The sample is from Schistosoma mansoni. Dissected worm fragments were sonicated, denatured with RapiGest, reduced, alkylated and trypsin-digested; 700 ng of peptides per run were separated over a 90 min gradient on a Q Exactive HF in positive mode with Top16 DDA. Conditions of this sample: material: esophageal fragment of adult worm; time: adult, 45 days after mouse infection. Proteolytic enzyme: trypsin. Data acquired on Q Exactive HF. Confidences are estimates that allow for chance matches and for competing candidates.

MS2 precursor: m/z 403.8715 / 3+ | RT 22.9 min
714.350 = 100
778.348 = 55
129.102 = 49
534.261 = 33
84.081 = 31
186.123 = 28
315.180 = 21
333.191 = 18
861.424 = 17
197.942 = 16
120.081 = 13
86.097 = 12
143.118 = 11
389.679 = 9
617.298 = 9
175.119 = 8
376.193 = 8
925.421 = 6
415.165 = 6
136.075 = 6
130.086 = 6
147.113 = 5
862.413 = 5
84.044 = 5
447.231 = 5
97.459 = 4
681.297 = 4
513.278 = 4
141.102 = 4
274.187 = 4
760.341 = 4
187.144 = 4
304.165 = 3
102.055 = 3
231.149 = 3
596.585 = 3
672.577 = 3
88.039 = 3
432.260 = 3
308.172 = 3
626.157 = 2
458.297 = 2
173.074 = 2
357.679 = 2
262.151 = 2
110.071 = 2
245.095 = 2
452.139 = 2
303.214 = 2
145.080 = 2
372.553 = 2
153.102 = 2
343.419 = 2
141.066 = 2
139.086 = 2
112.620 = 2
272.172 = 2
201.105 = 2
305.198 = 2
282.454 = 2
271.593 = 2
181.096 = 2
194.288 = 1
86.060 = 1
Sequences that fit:
1. VGKFPM[Oxidation]SANSR (99%)
PTMs: oxidation on M6
Elemental formula: C51H84N16O16S
Mass error: -3.7 ppm
Share of listed intensity explained: 65%
Protein: Dihydrolipoyl dehydrogenase (G4VCN8)
Protein's organism: Schistosoma mansoni
Precursor neutral mass: 1208.593 Da
Residues the ladder does not order: V1-K3
Peaks accounted for: immonium K-NH3 84.081, immonium F 120.081, a_2 129.102, b_2-H2O 139.086, y_1 175.119, y_2 262.151, internal GKF 333.191, y_7-CH4SO^2 357.679, y_3 376.193, y_7^2 389.679, b_4 432.260, y_4 447.231, y_5 534.261, y_6-CH4SO 617.298, y_6 681.297, y_7-CH4SO 714.350, y_7-H2O 760.341, y_7 778.348, y_8-CH4SO 861.424, y_8 925.421